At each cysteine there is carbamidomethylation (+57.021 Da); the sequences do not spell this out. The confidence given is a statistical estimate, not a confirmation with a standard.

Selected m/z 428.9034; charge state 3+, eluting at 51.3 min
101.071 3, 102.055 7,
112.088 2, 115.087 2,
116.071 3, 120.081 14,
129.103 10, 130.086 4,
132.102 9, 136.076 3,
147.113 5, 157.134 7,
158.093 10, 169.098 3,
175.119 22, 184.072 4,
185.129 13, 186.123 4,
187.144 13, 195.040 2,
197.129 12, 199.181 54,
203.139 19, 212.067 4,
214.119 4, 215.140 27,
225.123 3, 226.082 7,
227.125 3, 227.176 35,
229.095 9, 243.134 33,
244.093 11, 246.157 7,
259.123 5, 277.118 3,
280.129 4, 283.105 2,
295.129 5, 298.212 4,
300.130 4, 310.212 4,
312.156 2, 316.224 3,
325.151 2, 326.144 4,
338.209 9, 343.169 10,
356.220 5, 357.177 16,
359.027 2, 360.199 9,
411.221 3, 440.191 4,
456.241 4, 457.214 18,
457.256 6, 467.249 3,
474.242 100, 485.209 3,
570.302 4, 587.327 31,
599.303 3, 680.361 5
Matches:
  ELLENVINNAR 0.99
Mass error: +3.9 ppm; Source protein: Flagellar M-ring protein FliF (HMPREF9195_02248, A0AA87TE27); Order taken from the database: E1-L2, E4-N5
Ions assigned: 102.055 -> a1, 112.088 -> imm. R-NH3, 158.093 -> y1-NH3, 175.119 -> y1, 186.123 -> internal NV-CO, 199.181 -> internal LL-CO, 214.119 -> internal NV, 215.140 -> a2, 225.123 -> b2-H2O, 226.082 -> internal EN-H2O, 227.176 -> internal LL, 229.095 -> internal NN, 243.134 -> b2, 244.093 -> internal EN, 246.157 -> y2, 300.130 -> internal NNA, 338.209 -> b3-H2O, 356.220 -> b3, 357.177 -> internal LEN, 360.199 -> y3, 456.241 -> y8-H2O²⁺, 457.214 -> y4-NH3, 467.249 -> b4-H2O, 474.242 -> y4, 570.302 -> y5-NH3, 587.327 -> y5, 599.303 -> b5, 680.361 -> b6-H2O

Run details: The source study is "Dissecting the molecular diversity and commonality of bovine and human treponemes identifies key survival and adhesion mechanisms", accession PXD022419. Peptides were produced with trypsin as the protease. The mass spectrometer was Q Exactive.